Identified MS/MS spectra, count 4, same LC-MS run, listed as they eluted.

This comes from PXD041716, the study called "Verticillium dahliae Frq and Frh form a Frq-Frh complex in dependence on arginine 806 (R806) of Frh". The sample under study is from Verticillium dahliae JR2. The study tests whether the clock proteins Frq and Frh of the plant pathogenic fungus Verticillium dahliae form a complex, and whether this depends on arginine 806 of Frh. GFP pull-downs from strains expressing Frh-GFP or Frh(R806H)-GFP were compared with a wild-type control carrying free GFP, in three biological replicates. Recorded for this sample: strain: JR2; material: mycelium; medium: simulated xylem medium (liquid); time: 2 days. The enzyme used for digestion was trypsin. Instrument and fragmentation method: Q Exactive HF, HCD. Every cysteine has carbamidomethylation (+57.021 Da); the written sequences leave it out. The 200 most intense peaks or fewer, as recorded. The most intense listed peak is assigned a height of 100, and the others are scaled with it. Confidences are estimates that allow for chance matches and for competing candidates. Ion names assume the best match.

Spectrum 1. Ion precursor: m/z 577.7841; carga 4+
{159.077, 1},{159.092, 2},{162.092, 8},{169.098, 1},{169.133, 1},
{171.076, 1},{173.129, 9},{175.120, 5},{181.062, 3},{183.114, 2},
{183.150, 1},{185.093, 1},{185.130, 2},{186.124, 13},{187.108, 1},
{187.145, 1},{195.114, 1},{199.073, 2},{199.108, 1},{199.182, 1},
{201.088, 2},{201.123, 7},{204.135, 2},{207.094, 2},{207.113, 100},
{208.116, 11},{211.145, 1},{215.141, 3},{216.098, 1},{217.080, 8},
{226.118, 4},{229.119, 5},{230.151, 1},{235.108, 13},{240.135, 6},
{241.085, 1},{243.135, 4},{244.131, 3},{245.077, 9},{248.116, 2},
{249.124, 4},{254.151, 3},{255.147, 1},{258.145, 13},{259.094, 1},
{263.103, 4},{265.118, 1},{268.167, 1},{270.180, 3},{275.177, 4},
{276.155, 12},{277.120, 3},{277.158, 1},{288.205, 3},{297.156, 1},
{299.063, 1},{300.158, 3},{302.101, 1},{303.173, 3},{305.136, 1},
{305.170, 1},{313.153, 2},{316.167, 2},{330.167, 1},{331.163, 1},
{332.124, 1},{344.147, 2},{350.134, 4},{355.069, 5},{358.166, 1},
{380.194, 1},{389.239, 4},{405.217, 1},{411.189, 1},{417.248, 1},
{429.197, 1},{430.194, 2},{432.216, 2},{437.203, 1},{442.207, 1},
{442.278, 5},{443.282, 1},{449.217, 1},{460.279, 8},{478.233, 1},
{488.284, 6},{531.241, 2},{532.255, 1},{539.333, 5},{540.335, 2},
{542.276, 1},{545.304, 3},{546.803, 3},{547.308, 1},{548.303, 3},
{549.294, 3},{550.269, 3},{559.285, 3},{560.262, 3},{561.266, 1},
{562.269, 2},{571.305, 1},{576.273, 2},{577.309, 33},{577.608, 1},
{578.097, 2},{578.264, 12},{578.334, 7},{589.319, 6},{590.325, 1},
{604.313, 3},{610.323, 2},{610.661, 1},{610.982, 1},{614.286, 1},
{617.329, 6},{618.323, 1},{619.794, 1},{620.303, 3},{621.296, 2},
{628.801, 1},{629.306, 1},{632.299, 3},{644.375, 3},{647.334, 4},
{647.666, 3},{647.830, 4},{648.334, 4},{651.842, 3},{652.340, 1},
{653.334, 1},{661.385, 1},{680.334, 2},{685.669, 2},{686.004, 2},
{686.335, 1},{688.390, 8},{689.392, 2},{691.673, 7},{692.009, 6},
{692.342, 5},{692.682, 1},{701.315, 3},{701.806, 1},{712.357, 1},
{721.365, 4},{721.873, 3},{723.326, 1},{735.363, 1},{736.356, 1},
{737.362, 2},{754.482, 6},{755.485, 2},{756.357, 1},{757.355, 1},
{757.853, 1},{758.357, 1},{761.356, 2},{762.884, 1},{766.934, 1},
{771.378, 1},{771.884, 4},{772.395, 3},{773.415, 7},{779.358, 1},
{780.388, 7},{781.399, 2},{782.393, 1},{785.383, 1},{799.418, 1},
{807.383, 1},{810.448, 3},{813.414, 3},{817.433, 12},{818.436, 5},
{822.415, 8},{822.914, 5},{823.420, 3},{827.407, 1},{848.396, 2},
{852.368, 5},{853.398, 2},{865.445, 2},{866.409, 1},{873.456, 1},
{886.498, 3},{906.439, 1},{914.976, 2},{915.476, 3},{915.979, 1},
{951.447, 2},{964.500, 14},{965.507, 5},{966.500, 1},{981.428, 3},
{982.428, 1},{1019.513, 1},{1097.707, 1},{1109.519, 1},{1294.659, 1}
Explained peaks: y2 276.16 | y3 389.24 | y4 460.28 | y5 589.32 | y6 688.39 | y7 817.43 | y8 964.50 | y9^2+ 546.80 | y10^2+ 604.31 | y11 1294.66 | y11^2+ 647.83 | y11^3+ 432.22 | y12^2+ 721.37 | y13^2+ 771.88 | y14^2+ 822.42 | y16^2+ 914.98 | y16^3+ 610.32 | y17^3+ 653.33 | y18^3+ 691.67 | b2 235.11 | b3 350.13 | y2-18 258.15 | y5-18 571.31 | y7-18 799.42 | y12-18^2+ 712.36 | y13-18^2+ 762.88 | y14-18^2+ 813.41 | b3-18 332.12 | a2 207.11 | internal AI 185.13 | internal GK 186.12 | internal EA 201.09 | internal EV-28 201.12 | internal IE-28 215.14 | internal DE-28 217.08 | internal EV 229.12 | internal KT 230.15 | internal IE 243.14 | internal DK 244.13 | internal DE 245.08 | internal TF 249.12 | internal FD 263.10 | internal FE 277.12 | internal VEA 300.16 | internal SDK-18 313.15 | internal SDK 331.16 | internal KFE 405.22 | internal EVEA 429.20 | internal DEGK 430.19 | internal TTFS 437.20 | internal FSDK 478.23 | a2 iso1 208.12 | y2 iso1 277.16 | y9^2+ iso1 547.31 | y5 iso1 590.33 | y16^3+ iso1 610.66 | y11^2+ iso1 648.33 | y6 iso1 689.39 | y18^3+ iso1 692.01 | y18^3+ iso2 692.34 | y18^3+ iso3 692.68 | y7 iso1 818.44 | y14^2+ iso1 822.91 | y14^2+ iso2 823.42 | y16^2+ iso1 915.48 | y16^2+ iso2 915.98 | y8 iso1 965.51
Possible identities:
1. SFDEGKTTFSDKFEVEAIEK selected as M+1: 0.99
Chemical formula: C103H155N23O37; Intensity explained: 53%; Cleavages seen: 16 of 19; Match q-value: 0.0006

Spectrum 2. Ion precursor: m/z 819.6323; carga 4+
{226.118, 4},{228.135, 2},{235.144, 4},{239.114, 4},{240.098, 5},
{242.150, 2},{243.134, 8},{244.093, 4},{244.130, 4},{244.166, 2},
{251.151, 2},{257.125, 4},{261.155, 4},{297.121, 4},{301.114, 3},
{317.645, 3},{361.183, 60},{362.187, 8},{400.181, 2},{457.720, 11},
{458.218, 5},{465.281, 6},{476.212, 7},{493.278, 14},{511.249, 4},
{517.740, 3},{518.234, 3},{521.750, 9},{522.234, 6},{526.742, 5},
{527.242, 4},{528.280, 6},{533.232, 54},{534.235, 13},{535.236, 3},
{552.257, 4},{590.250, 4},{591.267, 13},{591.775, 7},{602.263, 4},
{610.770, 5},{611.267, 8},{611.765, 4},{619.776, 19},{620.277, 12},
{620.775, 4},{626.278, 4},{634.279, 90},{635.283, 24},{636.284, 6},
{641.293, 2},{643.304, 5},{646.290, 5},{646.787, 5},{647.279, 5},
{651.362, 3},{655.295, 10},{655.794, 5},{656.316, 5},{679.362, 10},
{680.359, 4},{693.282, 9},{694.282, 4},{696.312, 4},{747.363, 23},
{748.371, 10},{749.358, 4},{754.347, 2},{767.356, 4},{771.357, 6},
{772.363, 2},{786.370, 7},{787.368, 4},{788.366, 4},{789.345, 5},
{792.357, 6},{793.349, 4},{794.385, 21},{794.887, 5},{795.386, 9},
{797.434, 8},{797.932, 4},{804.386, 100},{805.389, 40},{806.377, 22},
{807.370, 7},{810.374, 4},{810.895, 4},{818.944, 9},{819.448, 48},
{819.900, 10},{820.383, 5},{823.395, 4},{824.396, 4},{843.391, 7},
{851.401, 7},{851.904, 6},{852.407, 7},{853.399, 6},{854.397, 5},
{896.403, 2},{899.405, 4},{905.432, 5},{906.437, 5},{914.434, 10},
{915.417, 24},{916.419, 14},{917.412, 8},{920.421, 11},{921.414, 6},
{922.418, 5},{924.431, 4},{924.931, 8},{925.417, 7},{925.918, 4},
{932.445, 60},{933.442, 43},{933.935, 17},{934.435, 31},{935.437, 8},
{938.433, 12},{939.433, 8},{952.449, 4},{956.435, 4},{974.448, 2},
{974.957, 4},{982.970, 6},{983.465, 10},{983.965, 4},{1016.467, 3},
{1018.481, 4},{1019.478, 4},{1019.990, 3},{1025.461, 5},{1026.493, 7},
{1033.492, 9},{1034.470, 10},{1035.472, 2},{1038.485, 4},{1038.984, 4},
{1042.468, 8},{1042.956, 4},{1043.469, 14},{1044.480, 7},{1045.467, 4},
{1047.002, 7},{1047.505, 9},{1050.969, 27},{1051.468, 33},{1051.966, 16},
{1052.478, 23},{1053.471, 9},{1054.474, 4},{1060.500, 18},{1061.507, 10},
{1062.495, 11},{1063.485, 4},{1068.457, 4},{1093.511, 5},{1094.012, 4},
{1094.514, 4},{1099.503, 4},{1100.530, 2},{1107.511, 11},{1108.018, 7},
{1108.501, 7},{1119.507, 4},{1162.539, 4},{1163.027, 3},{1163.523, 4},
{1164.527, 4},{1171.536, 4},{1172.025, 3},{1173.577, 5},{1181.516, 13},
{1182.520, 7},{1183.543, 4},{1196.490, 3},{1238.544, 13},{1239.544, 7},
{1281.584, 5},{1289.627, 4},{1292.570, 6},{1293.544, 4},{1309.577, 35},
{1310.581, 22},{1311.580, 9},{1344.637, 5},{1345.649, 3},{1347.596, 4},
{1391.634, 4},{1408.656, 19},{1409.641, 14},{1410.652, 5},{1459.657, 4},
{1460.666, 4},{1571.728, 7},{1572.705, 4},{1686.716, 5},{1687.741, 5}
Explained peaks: y3 361.18 | y4 476.21 | y5 533.23 | y6 634.28 | y6^2+ 317.65 | y7 747.36 | y8 804.39 | y9 932.45 | y10 1060.50 | y11 1173.58 | y13 1344.64 | y14 1459.66 | y18^2+ 982.97 | y19^2+ 1018.48 | y20^2+ 1047.00 | b2 243.13 | b4 493.28 | b5 679.36 | b6 794.39 | b7 851.40 | b8 938.43 | b9^2+ 526.74 | b10 1181.52 | b10^2+ 591.27 | b11 1238.54 | b11^2+ 619.78 | b12 1309.58 | b12^2+ 655.30 | b13 1408.66 | b14 1571.73 | b14^2+ 786.37 | b15 1686.72 | b19^2+ 1050.97 | b20^2+ 1107.51 | b21^2+ 1171.54 | b25^3+ 914.43 | y9-17 915.42 | y9-18^2+ 457.72 | y10-17 1043.47 | y10-18^2+ 521.75 | y10-17^2+ 522.23 | y16-17^2+ 843.39 | y17-18^2+ 924.43 | y17-17^2+ 924.93 | y18-17^2+ 974.45 | y20-17^2+ 1038.49 | b8-18 920.42 | b9-18 1034.47 | b9-18^2+ 517.74 | b9-17^2+ 518.23 | b11-18^2+ 610.77 | b11-17^2+ 611.27 | b12-17 1292.57 | b12-18^2+ 646.29 | b12-17^2+ 646.79 | b13-17 1391.63 | b13-17^2+ 696.31 | b16-17^2+ 899.41 | b17-18^2+ 956.44 | b19-17^2+ 1042.47 | b21-18^2+ 1162.54 | a4 465.28 | a5 651.36 | a12 1281.58 | internal NI 228.14 | internal IQ 242.15 | internal NE 244.09 | internal DK 244.13 | internal LH 251.15 | internal QQ 257.13 | internal NEG 301.11 | internal DGNI 400.18 | internal LHWD 552.26 | y3 iso1 362.19 | y9-18^2+ iso1 458.22 | b9^2+ iso1 527.24 | y5 iso1 534.24 | y5 iso2 535.24 | b11-17^2+ iso1 611.77 | b11^2+ iso1 620.28 | b11^2+ iso2 620.78 | y6 iso1 635.28 | y6 iso2 636.28 | b12^2+ iso1 655.79 | y7 iso1 748.37 | b6 iso1 795.39 | y8 iso1 805.39 | b7 iso1 852.41 | y9-17 iso1 916.42 | y9 iso1 933.44 | b8 iso1 939.43 | y18-17^2+ iso1 974.96 | y18^2+ iso1 983.47 | y18^2+ iso2 983.97 | b9-18 iso1 1035.47 | y20-17^2+ iso1 1038.98 | y10-17 iso1 1044.48 | y20^2+ iso1 1047.51 | b19^2+ iso1 1051.47 | b19^2+ iso2 1051.97 | y10 iso1 1061.51 | b20^2+ iso1 1108.02 | b10 iso1 1182.52 | b11 iso1 1239.54 | b12 iso1 1310.58 | b12 iso2 1311.58 | y13 iso1 1345.65 | y14 iso1 1460.67
Possible identities:
1. LELHWDGSNEGAVYDKDGNIQQGLTGDGER selected as M+2: 0.99
Chemical formula: C138H209N41O52; Intensity explained: 70%; Cleavages seen: 24 of 29; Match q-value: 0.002

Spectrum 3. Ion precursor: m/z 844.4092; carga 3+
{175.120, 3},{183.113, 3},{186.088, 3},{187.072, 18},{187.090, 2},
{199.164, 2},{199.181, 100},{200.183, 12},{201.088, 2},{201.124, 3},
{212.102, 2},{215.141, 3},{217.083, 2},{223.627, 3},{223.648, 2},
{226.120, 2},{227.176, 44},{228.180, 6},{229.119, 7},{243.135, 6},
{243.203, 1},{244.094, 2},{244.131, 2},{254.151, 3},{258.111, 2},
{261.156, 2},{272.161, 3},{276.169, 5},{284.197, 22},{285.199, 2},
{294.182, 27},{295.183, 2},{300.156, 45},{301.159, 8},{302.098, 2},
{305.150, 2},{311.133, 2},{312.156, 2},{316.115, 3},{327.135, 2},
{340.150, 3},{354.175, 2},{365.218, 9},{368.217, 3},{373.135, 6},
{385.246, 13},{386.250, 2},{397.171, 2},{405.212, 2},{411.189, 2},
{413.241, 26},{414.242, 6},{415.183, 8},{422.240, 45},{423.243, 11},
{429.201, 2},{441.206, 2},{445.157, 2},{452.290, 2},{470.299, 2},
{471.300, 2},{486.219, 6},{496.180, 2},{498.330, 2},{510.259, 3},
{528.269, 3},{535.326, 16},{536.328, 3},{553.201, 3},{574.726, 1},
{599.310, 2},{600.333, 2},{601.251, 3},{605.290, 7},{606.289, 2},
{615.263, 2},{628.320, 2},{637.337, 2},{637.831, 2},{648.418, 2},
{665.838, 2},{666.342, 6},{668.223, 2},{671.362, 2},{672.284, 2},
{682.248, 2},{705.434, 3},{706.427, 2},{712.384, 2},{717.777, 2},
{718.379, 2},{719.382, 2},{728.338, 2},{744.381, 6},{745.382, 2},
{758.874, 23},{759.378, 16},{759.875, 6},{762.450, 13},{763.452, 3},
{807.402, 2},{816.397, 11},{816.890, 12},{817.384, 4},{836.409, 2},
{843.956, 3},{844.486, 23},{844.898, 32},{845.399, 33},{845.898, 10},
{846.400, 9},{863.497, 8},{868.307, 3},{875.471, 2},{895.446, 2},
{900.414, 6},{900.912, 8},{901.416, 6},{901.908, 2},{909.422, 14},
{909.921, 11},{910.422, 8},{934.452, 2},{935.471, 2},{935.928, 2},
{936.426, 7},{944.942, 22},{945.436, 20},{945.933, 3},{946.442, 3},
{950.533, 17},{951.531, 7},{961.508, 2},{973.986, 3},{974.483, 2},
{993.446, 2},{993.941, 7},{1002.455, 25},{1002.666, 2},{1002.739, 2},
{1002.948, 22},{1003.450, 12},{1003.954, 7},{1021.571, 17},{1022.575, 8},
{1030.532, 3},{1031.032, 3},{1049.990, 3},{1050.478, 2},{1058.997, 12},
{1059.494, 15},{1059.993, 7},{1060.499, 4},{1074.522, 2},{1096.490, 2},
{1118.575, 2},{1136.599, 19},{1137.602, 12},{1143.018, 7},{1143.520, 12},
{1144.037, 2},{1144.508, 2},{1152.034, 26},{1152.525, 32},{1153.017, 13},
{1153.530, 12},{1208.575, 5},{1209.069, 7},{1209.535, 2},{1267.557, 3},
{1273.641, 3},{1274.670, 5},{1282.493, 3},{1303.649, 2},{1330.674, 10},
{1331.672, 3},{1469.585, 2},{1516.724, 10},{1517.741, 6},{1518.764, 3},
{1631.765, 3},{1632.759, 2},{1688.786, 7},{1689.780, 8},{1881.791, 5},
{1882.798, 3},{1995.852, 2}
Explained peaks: y2 294.18 | y3 365.22 | y3^2+ 183.11 | y4 422.24 | y5 535.33 | y6 648.42 | y7 705.43 | y8 762.45 | y9 863.50 | y10 950.53 | y11 1021.57 | y12 1136.60 | y13 1273.64 | y13^2+ 637.34 | y14 1330.67 | y14^2+ 665.84 | y16 1516.72 | y16^2+ 758.87 | y17 1631.77 | y17^2+ 816.40 | y18 1688.79 | y19^2+ 909.42 | y20^2+ 944.94 | y21^2+ 1002.46 | y22^2+ 1059.00 | y24^2+ 1152.03 | y25^2+ 1208.58 | b2 227.18 | b3 284.20 | b4 413.24 | b7 712.38 | b20 1881.79 | y4-17 405.21 | y12-18 1118.58 | y13-18^2+ 628.32 | y19-18^2+ 900.41 | y19-17^2+ 900.91 | y20-18^2+ 935.93 | y20-17^2+ 936.43 | y21-18^2+ 993.45 | y21-17^2+ 993.94 | y22-18^2+ 1049.99 | y22-17^2+ 1050.48 | y24-18^2+ 1143.02 | y24-17^2+ 1143.52 | a2 199.18 | a4 385.25 | internal GE 187.07 | internal AE 201.09 | internal LD-28 201.12 | internal EL-28 215.14 | internal LD 229.12 | internal EL 243.14 | internal GEG 244.09 | internal AEG 258.11 | internal LGE 300.16 | internal EGN(deam) 302.10 | internal DAE 316.12 | internal DAEG 373.14 | internal GELD 415.18 | internal ELDA 429.20 | a2 iso1 200.18 | b2 iso1 228.18 | b3 iso1 285.20 | y2 iso1 295.18 | internal LGE iso1 301.16 | a4 iso1 386.25 | b4 iso1 414.24 | y4 iso1 423.24 | y5 iso1 536.33 | y14^2+ iso1 666.34 | y16^2+ iso1 759.38 | y16^2+ iso2 759.88 | y8 iso1 763.45 | y19-17^2+ iso1 901.42 | y19^2+ iso1 909.92 | y19^2+ iso2 910.42 | y20^2+ iso1 945.44 | y20^2+ iso2 945.93 | y20^2+ iso3 946.44 | y10 iso1 951.53 | y21^2+ iso1 1002.95 | y21^2+ iso2 1003.45 | y21^2+ iso3 1003.95 | y11 iso1 1022.58 | y22^2+ iso1 1059.49 | y22^2+ iso2 1059.99 | y22^2+ iso3 1060.50 | y12 iso1 1137.60 | y25^2+ iso1 1209.07 | y14 iso1 1331.67 | y17 iso1 1632.76 | y18 iso1 1689.78 | b20 iso1 1882.80
Possible identities:
1. ILGELDAEGN(deam)GEGHDASTGGLIGAFK selected as M+2: 0.90
Chemical formula: C108H169N29O41; Intensity explained: 72%; Cleavages seen: 23 of 25

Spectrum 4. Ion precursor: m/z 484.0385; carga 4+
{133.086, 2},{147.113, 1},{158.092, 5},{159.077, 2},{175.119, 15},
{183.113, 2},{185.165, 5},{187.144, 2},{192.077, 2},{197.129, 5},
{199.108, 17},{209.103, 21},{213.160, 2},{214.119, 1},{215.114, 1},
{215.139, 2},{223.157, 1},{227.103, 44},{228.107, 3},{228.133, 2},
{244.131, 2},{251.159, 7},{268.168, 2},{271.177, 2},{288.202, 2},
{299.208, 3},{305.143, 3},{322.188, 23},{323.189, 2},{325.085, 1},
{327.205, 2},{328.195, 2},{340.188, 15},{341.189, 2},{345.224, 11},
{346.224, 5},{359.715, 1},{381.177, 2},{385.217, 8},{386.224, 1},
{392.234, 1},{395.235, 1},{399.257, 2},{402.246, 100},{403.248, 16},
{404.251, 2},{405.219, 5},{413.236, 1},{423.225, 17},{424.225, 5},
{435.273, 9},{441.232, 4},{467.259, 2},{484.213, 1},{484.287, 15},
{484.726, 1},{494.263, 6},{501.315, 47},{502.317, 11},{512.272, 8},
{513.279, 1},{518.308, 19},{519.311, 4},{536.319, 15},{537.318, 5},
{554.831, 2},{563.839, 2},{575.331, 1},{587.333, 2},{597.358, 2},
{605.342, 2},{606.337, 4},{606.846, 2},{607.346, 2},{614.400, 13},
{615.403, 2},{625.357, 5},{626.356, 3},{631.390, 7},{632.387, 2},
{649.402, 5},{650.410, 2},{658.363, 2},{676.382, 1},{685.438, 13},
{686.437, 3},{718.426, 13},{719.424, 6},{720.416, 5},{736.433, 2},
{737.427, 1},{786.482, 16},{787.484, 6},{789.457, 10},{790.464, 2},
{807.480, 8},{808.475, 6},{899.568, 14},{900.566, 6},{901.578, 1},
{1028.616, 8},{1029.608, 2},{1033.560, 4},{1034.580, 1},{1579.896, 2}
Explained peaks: y1 175.12 | y2 288.20 | y3 345.22 | y4 402.25 | y5 501.32 | y5^2+ 251.16 | y6 614.40 | y7 685.44 | y8 786.48 | y9 899.57 | y10 1028.62 | b2 209.10 | b3 322.19 | b4 435.27 | b5 536.32 | b6 649.40 | b7 736.43 | b8 807.48 | b10 1033.56 | y1-17 158.09 | y2-17 271.18 | y3-17 328.20 | y4-17 385.22 | b5-18 518.31 | b6-18 631.39 | b7-18 718.43 | b7-18^2+ 359.72 | b8-18 789.46 | b8-18^2+ 395.24 | internal SA 159.08 | internal LV-28 185.17 | internal LT-28 187.14 | internal LT-18 197.13 | internal PE-28 199.11 | internal LV 213.16 | internal VGG 214.12 | internal LT 215.14 | internal PE 227.10 | internal GGL 228.13 | internal LVGG 327.21 | internal PEL 340.19 | internal LTAL 399.26 | internal PELT 441.23 | internal PELTA 512.27 | internal PELTAL 625.36 | internal PE iso1 228.11 | b3 iso1 323.19 | internal PEL iso1 341.19 | y4-17 iso1 386.22 | y4 iso1 403.25 | y4 iso2 404.25 | y5 iso1 502.32 | internal PELTA iso1 513.28 | b5-18 iso1 519.31 | b5 iso1 537.32 | y6 iso1 615.40 | internal PELTAL iso1 626.36 | b6 iso1 650.41 | y7 iso1 686.44 | b7-18 iso1 719.42 | y8 iso1 787.48 | b8-18 iso1 790.46 | y9 iso1 900.57
Possible identities:
1. AHLLTLSAPELTALVGGLR selected as M+1: 0.99
Chemical formula: C87H150N24O25; Intensity explained: 83%; Cleavages seen: 17 of 18; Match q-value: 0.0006